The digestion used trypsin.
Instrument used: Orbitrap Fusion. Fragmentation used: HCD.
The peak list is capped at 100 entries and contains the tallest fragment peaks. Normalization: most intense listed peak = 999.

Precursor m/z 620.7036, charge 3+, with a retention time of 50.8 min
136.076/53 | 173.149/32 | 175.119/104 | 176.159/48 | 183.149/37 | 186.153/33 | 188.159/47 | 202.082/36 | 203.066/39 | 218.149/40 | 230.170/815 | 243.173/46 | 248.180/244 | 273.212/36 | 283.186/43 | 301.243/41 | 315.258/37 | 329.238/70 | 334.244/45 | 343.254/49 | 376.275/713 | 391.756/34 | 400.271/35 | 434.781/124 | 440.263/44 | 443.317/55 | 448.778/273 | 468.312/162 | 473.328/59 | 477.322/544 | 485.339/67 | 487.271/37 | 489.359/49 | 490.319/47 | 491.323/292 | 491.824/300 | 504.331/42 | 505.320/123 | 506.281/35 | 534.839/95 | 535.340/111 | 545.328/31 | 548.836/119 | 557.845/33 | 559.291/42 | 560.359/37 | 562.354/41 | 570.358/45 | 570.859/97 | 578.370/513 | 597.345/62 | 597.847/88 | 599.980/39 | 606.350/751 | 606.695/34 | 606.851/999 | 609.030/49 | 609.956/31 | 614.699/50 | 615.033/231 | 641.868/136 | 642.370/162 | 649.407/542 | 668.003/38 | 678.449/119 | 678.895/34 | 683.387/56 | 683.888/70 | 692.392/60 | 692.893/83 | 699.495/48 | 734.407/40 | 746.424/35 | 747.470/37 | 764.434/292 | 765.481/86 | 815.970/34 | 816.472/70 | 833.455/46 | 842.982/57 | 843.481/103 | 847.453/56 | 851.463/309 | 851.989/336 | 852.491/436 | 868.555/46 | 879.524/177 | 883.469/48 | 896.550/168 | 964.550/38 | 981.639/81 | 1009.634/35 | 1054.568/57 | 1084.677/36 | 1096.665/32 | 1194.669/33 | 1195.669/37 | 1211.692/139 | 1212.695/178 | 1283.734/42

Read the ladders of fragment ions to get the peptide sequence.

At charge 3+, a precursor m/z of 620.7036 gives a neutral mass of 1859.089 Da.

y ladder as read from the C-terminus, with water plus a proton (19.018) as the base:
y1 376.275: +357.257 = K(+229.16)
y2 477.322: +101.047 = T
y3 578.370: +101.048 = T
y4 649.407: +71.037 = A
y5 764.434: +115.027 = D
y6 851.463: +87.029 = S
y7 964.550: +113.087 = L/I
From the final y ion to the full peptide (MH+): 895.55 = an unassigned stretch

b series, read from the N-terminus, starting from a proton (1.007):
b1 329.238: +328.231 = V with the terminal +229.16
b2 485.339: +156.101 = R
b ion 896.550: +411.211 = an unassigned stretch
b ion 1009.634: +113.084 = L/I
b ion 1096.665: +87.031 = S
b ion 1211.692: +115.027 = D

From these steps alone: [TMT6plex]-VR<411.211>LSDATTK[TMT6plex]. Mass does not tell L from I, so L stands for either.

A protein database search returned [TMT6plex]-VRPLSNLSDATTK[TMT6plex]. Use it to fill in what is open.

411.211: PLSN, 411.212 by calculation
Peptide mass: 1859.088 Da (calculated).

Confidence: 0.99
Marked peaks: 202.082 (int(SN)) | 203.066 (int(SD)) | 230.170 (tag ion) | 243.173 (b2²⁺) | 283.186 (b3-NH3²⁺) | 301.243 (a1) | 329.238 (b1) | 376.275 (y1) | 391.756 (b5²⁺) | 440.263 (b6-NH3²⁺) | 448.778 (b6²⁺) | 468.312 (b2-NH3) | 477.322 (y2) | 485.339 (b2) | 505.320 (b7²⁺) | 548.836 (b8²⁺) | 560.359 (y3-H2O) | 578.370 (y3) | 597.345 (b9-H2O²⁺) | 597.847 (b9-H2O²⁺ iso1) | 606.350 (b9²⁺) | 606.851 (b9²⁺ iso1) | 614.699 (precursor-H2O³⁺) | 615.033 (precursor-NH3³⁺) | 641.868 (b10²⁺) | 642.370 (b10²⁺ iso1) | 649.407 (y4) | 678.449 (b4-NH3) | 683.387 (b11-H2O²⁺) | 683.888 (b11-H2O²⁺ iso1) | 692.392 (b11²⁺) | 692.893 (b11²⁺ iso1) | 734.407 (b12-NH3²⁺) | 746.424 (y5-H2O) | 764.434 (y5) | 765.481 (b5-NH3) | 833.455 (y6-H2O) | 851.463 (y6) | 868.555 (a6) | 879.524 (b6-NH3) | 896.550 (b6) | 964.550 (y7) | 981.639 (a7) | 1009.634 (b7) | 1096.665 (b8) | 1194.669 (b9-NH3) | 1195.669 (b9-NH3 iso1) | 1211.692 (b9) | 1212.695 (b9 iso1)